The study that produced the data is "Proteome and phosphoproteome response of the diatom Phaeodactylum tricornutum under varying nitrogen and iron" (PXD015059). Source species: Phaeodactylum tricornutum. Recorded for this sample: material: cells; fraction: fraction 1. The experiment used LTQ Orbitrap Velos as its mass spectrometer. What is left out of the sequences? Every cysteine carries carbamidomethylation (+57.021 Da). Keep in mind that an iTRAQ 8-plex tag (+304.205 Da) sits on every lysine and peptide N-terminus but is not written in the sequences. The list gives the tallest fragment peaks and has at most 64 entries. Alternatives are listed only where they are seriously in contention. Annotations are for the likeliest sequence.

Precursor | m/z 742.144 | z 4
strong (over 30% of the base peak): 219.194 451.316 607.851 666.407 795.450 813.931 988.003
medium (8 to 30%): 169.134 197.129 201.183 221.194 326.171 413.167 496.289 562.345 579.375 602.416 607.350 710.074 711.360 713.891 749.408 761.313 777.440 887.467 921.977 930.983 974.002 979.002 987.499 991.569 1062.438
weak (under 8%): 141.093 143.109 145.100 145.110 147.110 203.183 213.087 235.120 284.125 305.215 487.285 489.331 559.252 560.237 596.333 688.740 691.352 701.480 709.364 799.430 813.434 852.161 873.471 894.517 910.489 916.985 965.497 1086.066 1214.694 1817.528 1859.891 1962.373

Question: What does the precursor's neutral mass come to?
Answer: The neutral mass is 2964.547 Da, from (m/z − 1.00728) × 4.

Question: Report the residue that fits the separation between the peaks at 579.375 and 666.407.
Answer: Observed difference: 87.032. Matching residue: serine (S). Residue mass: 87.032.

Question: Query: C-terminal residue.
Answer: K (lysine).

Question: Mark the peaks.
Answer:
* 169.134 = internal-PV-CO
* 197.129 = internal-PV
* 213.087 = internal-PD
* 284.125 = internal-PDA
* 305.215 = cleaved tag
* 326.171 = internal-PVE
* 413.167 = internal-PDAE
* 451.316 = y1
* 487.285 = y6-H2O++
* 496.289 = y6++
* 560.237 = internal-PDAEF
* 562.345 = y2-NH3
* 579.375 = y2
* 596.333 = b3
* 607.851 = b6++
* 666.407 = y3
* 711.360 = b4
* 713.891 = b8++
* 749.408 = b9++
* 777.440 = y4-H2O
* 795.450 = y4
* 813.931 = b10++
* 887.467 = b11++
* 894.517 = y5
* 921.977 = b12-H2O++
* 930.983 = b12++
* 979.002 = b13-H2O++
* 988.003 = b13++
* 991.569 = y6
* 1086.066 = b15++
* 1214.694 = b6

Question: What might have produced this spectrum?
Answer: GYADAKPDAEFSNPVESQK [0.99]